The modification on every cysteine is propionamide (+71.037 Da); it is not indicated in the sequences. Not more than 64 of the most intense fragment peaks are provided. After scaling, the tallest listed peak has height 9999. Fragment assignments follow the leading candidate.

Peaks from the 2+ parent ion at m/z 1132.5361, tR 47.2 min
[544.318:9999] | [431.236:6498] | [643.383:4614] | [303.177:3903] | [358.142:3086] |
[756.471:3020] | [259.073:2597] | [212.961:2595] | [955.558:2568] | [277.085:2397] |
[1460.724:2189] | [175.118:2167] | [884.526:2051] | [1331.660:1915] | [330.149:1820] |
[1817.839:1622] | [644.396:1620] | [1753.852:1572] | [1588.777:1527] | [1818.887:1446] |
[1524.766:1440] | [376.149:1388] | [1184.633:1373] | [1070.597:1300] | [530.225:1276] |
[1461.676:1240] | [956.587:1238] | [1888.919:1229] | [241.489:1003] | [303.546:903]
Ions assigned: 175.118 is y1 +R | 303.177 is y2 +Q | 431.236 is y3 +Q | 544.318 is y4 +L | 643.383 is y5 +V | 756.471 is y6 +L | 884.526 is y7 +Q | 955.558 is y8 +A | 1070.597 is y9 +D | 1184.633 is y10 +N | 1331.660 is y11 +M(ox) | 1460.724 is y12 +E | 1588.777 is y13 +Q | 1888.919 is y16 +ATQ | 277.085 is b2 +EM(ox) | 376.149 is b3 +V | 1524.766 is y13-CH4SO | 259.073 is b2-H2O | 358.142 is b3-H2O | 530.225 is b5-H2O
Rank 1: EM(ox)VATQQEM(ox)NDAQLVLQQR [high, 99%]
PTMs: oxidation on M2 and oxidation on M9 | Matched intensity: 79% | Bonds covered: 15 of 18 | Taxon: Bos taurus | Observed mass: 2263.058 Da

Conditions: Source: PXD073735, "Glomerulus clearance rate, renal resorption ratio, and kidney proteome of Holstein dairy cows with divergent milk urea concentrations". The sample derives from Bos taurus. Sample conditions: strain: German Holstein; material: kidney cortex and medulla; medium: total mixed ration, 15% crude protein. The proteins underwent trypsin digestion. MS used: Q Exactive HF.